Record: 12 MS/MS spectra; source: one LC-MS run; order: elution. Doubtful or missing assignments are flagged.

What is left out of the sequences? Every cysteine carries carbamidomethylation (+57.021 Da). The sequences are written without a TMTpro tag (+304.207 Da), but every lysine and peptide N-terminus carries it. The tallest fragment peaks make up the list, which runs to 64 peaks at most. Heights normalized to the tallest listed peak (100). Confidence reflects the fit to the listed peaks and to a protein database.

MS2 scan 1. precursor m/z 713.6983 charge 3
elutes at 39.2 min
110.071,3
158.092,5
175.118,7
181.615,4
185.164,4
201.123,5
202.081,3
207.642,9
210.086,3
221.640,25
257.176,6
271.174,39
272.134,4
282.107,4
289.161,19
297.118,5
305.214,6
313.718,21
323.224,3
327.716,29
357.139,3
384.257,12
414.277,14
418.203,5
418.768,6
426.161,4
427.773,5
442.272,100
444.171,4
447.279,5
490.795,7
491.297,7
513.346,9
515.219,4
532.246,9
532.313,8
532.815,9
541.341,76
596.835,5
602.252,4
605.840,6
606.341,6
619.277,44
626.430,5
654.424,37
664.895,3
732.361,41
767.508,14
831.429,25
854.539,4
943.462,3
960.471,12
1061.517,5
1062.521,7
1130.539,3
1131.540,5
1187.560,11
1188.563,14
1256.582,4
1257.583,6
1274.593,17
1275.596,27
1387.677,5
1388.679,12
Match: HVILSGS(ph)TEVISNEGGR
Assignment confidence: more likely than not
Close rivals: HVILS(ph)GSTEVISNEGGR [less likely]
Localization is not certain.
Fragment ions (top candidate):
175.118 y1
289.161 y3
418.203 y4
532.246 y5
619.277 y6
732.361 y7
831.429 y8
960.471 y9
1061.517 y10
442.272 b1
221.640 b1 2+
541.341 b2
271.174 b2 2+
654.424 b3
327.716 b3 2+
767.508 b4
384.257 b4 2+
854.539 b5
427.773 b5 2+
158.092 y1-NH3
272.134 y3-NH3
515.219 y5-NH3
602.252 y6-NH3
1130.539 y11-H3PO4
1187.560 y12-H3PO4
1274.593 y13-H3PO4
1387.677 y14-H3PO4
418.768 b5-H2O 2+
447.279 b6-H2O 2+
490.795 b7-H3PO4 2+
605.840 b9-H3PO4 2+
414.277 a1
513.346 a2
626.430 a3
201.123 internal-LS
202.081 internal-SN
110.071 immonium H
305.214 intact tag
491.297 b7-H3PO4 2+ 13C
606.341 b9-H3PO4 2+ 13C
1062.521 y10 13C
1188.563 y12-H3PO4 13C

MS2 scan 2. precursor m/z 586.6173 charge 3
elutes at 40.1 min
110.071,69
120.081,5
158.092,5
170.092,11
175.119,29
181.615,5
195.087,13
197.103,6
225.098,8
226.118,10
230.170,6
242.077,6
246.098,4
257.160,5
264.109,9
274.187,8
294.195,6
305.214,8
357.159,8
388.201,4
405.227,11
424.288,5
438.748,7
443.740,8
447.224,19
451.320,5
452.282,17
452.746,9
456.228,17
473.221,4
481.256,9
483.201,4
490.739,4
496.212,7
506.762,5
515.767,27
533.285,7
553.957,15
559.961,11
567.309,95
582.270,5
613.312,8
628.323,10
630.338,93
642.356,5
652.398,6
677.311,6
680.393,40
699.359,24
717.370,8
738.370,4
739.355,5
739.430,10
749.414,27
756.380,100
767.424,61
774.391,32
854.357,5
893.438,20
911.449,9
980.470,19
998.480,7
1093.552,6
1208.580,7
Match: FDLSHGS(ph)PQMVR
Assignment confidence: almost certain
Close rivals: none found
Fragment ions:
175.119 y1
274.187 y2
405.227 y3
533.285 y4
630.338 y5
854.357 y7
496.212 y8 2+
452.282 b1
567.309 b2
680.393 b3
767.424 b4
452.746 b5 2+
481.256 b6 2+
677.311 b9 2+
158.092 y1-NH3
257.160 y2-NH3
388.201 y3-NH3
613.312 y5-NH3
699.359 y6-H3PO4
756.380 y7-H3PO4
893.438 y8-H3PO4
447.224 y8-H3PO4 2+
980.470 y9-H3PO4
490.739 y9-H3PO4 2+
1093.552 y10-H3PO4
1208.580 y11-H3PO4
749.414 b4-H2O
443.740 b5-H2O 2+
515.767 b7-H3PO4 2+
628.323 b9-H3PO4 2+
424.288 a1
652.398 a3
739.430 a4
553.957 prec-H3PO4 3+
195.087 internal-HG
197.103 internal-SH-CO
225.098 internal-SH
226.118 internal-PQ
357.159 internal-PQM
456.228 internal-PQMV
110.071 immonium H
120.081 immonium F
305.214 intact tag

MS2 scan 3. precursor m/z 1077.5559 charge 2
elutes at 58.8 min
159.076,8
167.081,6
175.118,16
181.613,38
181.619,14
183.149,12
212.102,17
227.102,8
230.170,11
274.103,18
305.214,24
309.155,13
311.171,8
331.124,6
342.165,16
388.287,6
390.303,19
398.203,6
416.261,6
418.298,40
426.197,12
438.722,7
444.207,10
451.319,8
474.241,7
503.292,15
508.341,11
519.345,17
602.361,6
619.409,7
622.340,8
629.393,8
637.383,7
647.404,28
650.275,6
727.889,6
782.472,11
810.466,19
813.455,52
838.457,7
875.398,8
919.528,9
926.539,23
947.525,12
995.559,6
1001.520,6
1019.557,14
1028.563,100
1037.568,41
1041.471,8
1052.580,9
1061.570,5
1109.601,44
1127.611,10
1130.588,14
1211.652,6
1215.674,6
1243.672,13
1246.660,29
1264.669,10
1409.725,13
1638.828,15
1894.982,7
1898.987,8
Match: LTQYHGGS(ph)LPNVSQLR
Assignment confidence: almost certain
Close rivals: none found
Fragment ions:
175.118 y1
416.261 y3
503.292 y4
602.361 y5
813.455 y7
926.539 y8
418.298 b1
519.345 b2
647.404 b3
810.466 b4
947.525 b5
1061.570 b7
995.559 y9-H3PO4
1052.580 y10-H3PO4
1109.601 y11-H3PO4
1246.660 y12-H3PO4
1409.725 y13-H3PO4
1638.828 y15-H3PO4
629.393 b3-H2O
1130.588 b8-H3PO4
1243.672 b9-H3PO4
622.340 b9-H3PO4 2+
727.889 b11-H3PO4 2+
390.303 a1
619.409 a3
782.472 a4
919.528 a5
1028.563 prec-H3PO4 2+
212.102 internal-PN
311.171 internal-PNV
398.203 internal-PNVS
305.214 intact tag

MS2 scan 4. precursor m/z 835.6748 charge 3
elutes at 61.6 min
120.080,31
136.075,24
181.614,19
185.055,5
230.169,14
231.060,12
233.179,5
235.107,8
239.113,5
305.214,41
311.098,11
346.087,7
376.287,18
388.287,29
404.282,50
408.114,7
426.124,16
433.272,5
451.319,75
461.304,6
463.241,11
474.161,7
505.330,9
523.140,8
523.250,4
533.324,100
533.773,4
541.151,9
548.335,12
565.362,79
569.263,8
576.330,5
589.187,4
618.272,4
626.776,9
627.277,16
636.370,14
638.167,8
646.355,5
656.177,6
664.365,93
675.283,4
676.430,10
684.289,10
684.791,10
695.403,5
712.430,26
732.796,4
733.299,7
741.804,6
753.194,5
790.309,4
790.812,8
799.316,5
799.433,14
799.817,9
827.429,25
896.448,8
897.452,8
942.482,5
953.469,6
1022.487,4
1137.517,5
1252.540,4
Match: VEMYS(ph)GS(ph)DDDDDFNK
Assignment confidence: almost certain
Close rivals: none found
Fragment ions:
451.319 y1
565.362 y2
712.430 y3
942.482 y5
404.282 b1
533.324 b2
664.365 b3
827.429 b4
548.335 y2-NH3
695.403 y3-NH3
790.812 y11-H3PO4 2+
646.355 b3-H2O
896.448 b5-H3PO4
953.469 b6-H3PO4
376.287 a1
505.330 a2
636.370 a3
799.433 a4
231.060 internal-DD
346.087 internal-DDD
120.080 immonium F
136.075 immonium Y
305.214 intact tag
897.452 b5-H3PO4 13C

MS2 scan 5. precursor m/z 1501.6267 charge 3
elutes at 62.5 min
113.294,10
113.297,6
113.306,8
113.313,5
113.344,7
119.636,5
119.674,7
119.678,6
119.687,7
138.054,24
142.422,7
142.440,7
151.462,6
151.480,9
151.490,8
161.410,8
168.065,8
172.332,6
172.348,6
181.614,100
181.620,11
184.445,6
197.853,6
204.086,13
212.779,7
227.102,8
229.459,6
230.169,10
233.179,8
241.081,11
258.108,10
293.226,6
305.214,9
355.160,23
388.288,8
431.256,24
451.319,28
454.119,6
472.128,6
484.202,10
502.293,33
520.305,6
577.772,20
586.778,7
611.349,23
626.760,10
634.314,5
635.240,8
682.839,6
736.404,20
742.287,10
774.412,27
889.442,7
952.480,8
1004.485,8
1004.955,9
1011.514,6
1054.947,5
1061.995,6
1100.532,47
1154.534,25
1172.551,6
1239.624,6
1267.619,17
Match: GS(ph)APHSESDLPEQEEEILGS(ph)DDDEQEDPNDYCK
Assignment confidence: more likely than not
Close rivals: GSAPHS(ph)ESDLPEQEEEILGS(ph)DDDEQEDPNDYCK [less likely]
Localization is not certain.
Fragment ions (top candidate):
451.319 y1
611.349 y2
774.412 y3
889.442 y4
1100.532 y6
626.760 b9 2+
431.256 b2-H3PO4
502.293 b3-H3PO4
736.404 b5-H3PO4
952.480 b7-H3PO4
1154.534 b9-H3PO4
577.772 b9-H3PO4 2+
1267.619 b10-H3PO4
634.314 b10-H3PO4 2+
682.839 b11-H3PO4 2+
1004.955 b16-H3PO4 2+
355.160 internal-PEQ
484.202 internal-PEQE
742.287 internal-PEQEEE
305.214 intact tag

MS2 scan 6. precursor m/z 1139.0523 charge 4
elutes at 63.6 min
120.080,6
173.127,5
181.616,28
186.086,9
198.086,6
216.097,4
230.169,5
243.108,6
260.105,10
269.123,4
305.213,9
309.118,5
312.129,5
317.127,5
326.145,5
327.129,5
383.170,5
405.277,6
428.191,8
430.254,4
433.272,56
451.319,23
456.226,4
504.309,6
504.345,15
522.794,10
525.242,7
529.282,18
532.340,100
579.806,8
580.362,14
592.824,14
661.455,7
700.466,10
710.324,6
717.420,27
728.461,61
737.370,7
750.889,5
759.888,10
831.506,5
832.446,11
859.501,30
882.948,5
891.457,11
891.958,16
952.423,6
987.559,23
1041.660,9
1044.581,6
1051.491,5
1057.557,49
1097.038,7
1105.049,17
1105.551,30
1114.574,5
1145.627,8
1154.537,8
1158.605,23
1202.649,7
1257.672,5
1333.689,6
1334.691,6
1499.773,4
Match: QVPVMQGTGMQGASIQGGSQPGGFS(ph)PGQNQVTPQDHEK
Assignment confidence: highly likely
Close rivals: none found
Fragment ions:
451.319 y1
580.362 y2
717.420 y3
832.446 y4
1057.557 y6
529.282 y6 2+
1158.605 y7
579.806 y7 2+
1257.672 y8
1499.773 y10
891.457 y13 2+
433.272 b1
532.340 b2
728.461 b4
859.501 b5
987.559 b6
1044.581 b7
1145.627 b8
1202.649 b9
1333.689 b10
882.948 y13-NH3 2+
1105.049 y18-H3PO4 2+
405.277 a1
504.345 a2
700.466 a4
831.506 a5
186.086 internal-QG
198.086 internal-SQ-H2O
216.097 internal-SQ
243.108 internal-QN
260.105 internal-MQ
317.127 internal-MQG
428.191 internal-GQNQ
456.226 internal-PVMQ
525.242 internal-PGQNQ
120.080 immonium F
305.213 intact tag
891.958 y13 2+ 13C
1105.551 y18-H3PO4 2+ 13C
1334.691 b10 13C

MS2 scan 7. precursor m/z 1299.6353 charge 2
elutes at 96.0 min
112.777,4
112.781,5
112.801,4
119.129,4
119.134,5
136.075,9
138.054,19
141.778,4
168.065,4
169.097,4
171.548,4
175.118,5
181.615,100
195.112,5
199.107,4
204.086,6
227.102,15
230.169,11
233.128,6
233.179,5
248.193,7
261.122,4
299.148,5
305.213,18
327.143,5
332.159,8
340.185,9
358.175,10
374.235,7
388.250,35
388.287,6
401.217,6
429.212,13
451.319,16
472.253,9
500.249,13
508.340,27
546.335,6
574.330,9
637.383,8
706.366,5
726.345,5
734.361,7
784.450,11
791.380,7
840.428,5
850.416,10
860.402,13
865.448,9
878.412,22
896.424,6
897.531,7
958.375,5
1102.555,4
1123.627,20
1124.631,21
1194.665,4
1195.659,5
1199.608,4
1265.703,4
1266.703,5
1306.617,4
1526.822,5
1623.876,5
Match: T(ph)WCGSPPYAAPELFEGK
Assignment confidence: almost certain
Close rivals: none found
Fragment ions:
451.319 y1
508.340 y2
637.383 y3
784.450 y4
897.531 y5
1123.627 y7
1194.665 y8
1265.703 y9
574.330 b2-H3PO4
734.361 b3-H3PO4
791.380 b4-H3PO4
878.412 b5-H3PO4
958.375 b5-H2O
1306.617 b9-H3PO4
332.159 internal-PYA
340.185 internal-PEL
358.175 internal-PPY
429.212 internal-PPYA
500.249 internal-PPYAA
136.075 immonium Y
305.213 intact tag
1124.631 y7 13C
1195.659 y8 13C
1266.703 y9 13C

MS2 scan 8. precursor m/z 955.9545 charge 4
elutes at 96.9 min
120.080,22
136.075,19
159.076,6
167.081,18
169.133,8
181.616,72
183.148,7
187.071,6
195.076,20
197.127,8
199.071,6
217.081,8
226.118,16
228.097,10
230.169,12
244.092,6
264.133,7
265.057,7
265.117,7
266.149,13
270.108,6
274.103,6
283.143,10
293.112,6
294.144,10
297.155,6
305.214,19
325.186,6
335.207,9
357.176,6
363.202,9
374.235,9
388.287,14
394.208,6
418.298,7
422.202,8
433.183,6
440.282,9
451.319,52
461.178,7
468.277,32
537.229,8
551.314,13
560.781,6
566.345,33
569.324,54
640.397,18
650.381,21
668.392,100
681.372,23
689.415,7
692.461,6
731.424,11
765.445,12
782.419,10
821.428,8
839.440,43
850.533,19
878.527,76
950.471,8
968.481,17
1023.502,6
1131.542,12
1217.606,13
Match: YTVPLPS(ph)PVQDSENLSGESGTFYEGTDDK
Assignment confidence: more likely than not
Close rivals: none found
Fragment ions:
451.319 y1
566.345 y2
681.372 y3
782.419 y4
839.440 y5
968.481 y6
1131.542 y7
468.277 b1
569.324 b2
668.392 b3
765.445 b4
878.527 b5
821.428 y5-H2O
950.471 y6-H2O
551.314 b2-H2O
650.381 b3-H2O
440.282 a1
640.397 a3
850.533 a5
159.076 internal-GT
169.133 internal-VP-CO
187.071 internal-GE
197.127 internal-VP
199.071 internal-SE-H2O
217.081 internal-SE
244.092 internal-QD
265.057 internal-PS(ph)
265.117 internal-YE-CO
274.103 internal-SGE
293.112 internal-YE
325.186 internal-PVQ
357.176 internal-ENL
461.178 internal-PS(ph)PV
120.080 immonium F
136.075 immonium Y
305.214 intact tag

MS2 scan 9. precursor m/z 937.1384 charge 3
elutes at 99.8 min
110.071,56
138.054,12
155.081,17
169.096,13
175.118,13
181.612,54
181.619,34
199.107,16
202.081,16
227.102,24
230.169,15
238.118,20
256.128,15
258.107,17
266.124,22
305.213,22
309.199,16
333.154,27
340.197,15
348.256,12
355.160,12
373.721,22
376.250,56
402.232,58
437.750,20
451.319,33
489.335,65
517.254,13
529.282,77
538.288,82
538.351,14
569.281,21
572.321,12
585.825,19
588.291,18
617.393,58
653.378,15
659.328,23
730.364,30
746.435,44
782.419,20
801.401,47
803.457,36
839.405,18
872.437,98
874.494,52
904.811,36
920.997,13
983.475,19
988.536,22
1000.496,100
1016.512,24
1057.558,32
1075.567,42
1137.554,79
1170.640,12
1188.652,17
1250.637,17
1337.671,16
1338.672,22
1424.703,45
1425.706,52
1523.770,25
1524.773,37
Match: AIQEGANSIVSSLHQAAAAACLS(ph)R
Assignment confidence: almost certain
Close rivals: none found
Fragment ions:
175.118 y1
376.250 b1
489.335 b2
617.393 b3
746.435 b4
803.457 b5
874.494 b6
988.536 b7
1075.567 b8
1188.652 b9
517.254 y4-H3PO4
588.291 y5-H3PO4
659.328 y6-H3PO4
730.364 y7-H3PO4
801.401 y8-H3PO4
872.437 y9-H3PO4
1000.496 y10-H3PO4
1137.554 y11-H3PO4
569.281 y11-H3PO4 2+
1250.637 y12-H3PO4
1337.671 y13-H3PO4
1424.703 y14-H3PO4
1523.770 y15-H3PO4
1057.558 b8-H2O
1170.640 b9-H2O
348.256 a1
202.081 internal-NS
258.107 internal-QE
266.124 internal-HQ
110.071 immonium H
305.213 intact tag
1338.672 y13-H3PO4 13C
1425.706 y14-H3PO4 13C
1524.773 y15-H3PO4 13C

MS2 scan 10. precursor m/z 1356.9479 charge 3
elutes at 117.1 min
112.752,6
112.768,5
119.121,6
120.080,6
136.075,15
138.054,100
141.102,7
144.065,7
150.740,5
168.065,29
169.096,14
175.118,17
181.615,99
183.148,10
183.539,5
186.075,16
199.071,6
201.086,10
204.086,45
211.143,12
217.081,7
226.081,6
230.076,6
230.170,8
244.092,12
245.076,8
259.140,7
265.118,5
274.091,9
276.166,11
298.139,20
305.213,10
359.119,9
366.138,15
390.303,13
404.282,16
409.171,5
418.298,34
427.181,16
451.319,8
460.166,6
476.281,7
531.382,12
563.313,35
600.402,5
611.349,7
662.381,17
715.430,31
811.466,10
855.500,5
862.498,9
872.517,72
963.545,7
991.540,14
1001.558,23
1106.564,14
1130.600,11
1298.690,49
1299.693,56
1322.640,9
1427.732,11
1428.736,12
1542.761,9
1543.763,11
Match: LIS(ph)DFEDTDGEGGAYTDNELDEPAEEPLVSSITR
Assignment confidence: almost certain
Close rivals: none found
Fragment ions:
175.118 y1
276.166 y2
476.281 y4
563.313 y5
662.381 y6
872.517 y8
1001.558 y9
1130.600 y10
1298.690 y12
1427.732 y13
1542.761 y14
418.298 b1
531.382 b2
259.140 y2-NH3
600.402 b3-H3PO4
715.430 b4-H3PO4
862.498 b5-H3PO4
991.540 b6-H3PO4
1106.564 b7-H3PO4
1322.640 b9-H3PO4
390.303 a1
141.102 internal-PA-CO
169.096 internal-PA
183.148 internal-PL-CO
199.071 internal-DT-H2O
201.086 internal-AE
211.143 internal-PL
217.081 internal-DT
226.081 internal-NE-H2O
230.076 internal-DN
244.092 internal-NE
245.076 internal-ED
265.118 internal-YT
298.139 internal-EPA
359.119 internal-DNE
427.181 internal-EPAE
460.166 internal-TDNE
120.080 immonium F
136.075 immonium Y
305.213 intact tag
1299.693 y12 13C
1428.736 y13 13C
1543.763 y14 13C

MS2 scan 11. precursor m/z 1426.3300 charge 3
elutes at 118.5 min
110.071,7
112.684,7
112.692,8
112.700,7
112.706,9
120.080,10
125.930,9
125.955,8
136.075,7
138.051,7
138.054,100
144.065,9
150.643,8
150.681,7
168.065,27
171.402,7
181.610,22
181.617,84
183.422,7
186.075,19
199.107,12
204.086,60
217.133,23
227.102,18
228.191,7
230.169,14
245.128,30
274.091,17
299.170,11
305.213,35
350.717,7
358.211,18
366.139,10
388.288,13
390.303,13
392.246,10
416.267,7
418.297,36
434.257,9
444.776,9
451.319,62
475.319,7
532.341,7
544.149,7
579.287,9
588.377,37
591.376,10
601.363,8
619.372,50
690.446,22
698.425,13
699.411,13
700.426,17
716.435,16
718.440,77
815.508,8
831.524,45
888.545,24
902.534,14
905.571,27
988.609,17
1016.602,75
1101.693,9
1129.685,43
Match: LGGSVLGQIPFLQNCEDEDS(ph)DEDDELDSVQHK
Assignment confidence: highly likely
Close rivals: none found
Fragment ions:
451.319 y1
588.377 y2
716.435 y3
815.508 y4
902.534 y5
418.297 b1
475.319 b2
532.341 b3
619.372 b4
718.440 b5
831.524 b6
888.545 b7
1016.602 b8
1129.685 b9
698.425 y3-H2O
699.411 y3-NH3
601.363 b4-H2O
700.426 b5-H2O
390.303 a1
591.376 a4
690.446 a5
988.609 a8
1101.693 a9
217.133 internal-PF-CO
245.128 internal-PF
299.170 internal-LGQ
358.211 internal-IPF
110.071 immonium H
120.080 immonium F
305.213 intact tag

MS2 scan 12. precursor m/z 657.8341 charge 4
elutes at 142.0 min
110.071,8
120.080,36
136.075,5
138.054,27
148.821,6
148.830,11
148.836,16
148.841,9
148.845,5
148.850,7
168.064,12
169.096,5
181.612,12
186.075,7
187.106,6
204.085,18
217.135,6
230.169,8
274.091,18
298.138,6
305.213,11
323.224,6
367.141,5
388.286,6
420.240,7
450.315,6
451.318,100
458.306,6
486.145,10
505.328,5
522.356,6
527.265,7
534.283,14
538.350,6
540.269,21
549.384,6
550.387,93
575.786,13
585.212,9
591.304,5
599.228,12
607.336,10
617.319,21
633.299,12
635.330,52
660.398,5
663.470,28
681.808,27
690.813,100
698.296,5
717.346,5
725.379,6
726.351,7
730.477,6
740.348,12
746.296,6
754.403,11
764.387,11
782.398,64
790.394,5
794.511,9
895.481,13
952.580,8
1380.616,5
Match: DGGTFIS(ph)DADDVVSAMIVK
Assignment confidence: almost certain
Close rivals: none found
Fragment ions:
451.318 y1
550.387 y2
663.470 y3
794.511 y4
952.580 y6
420.240 b1
534.283 b3
635.330 b4
782.398 b5
895.481 b6
617.319 b4-H2O
764.387 b5-H2O
1380.616 b11-H3PO4
607.336 a4
754.403 a5
169.096 internal-VS-H2O
187.106 internal-VS
120.080 immonium F
305.213 intact tag

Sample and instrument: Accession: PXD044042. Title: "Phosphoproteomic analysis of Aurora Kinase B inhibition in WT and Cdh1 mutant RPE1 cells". The sample was taken from Homo sapiens. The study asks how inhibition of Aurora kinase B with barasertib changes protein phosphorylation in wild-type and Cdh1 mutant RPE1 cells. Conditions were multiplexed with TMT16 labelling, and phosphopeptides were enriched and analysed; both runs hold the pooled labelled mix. Sample details: strain: RPE1; material: cells; tmt mix: wild type and Cdh1 mutant, barasertib and untreated. The proteins underwent trypsin digestion. Fragmentation was carried out by HCD, with Orbitrap Eclipse as the instrument.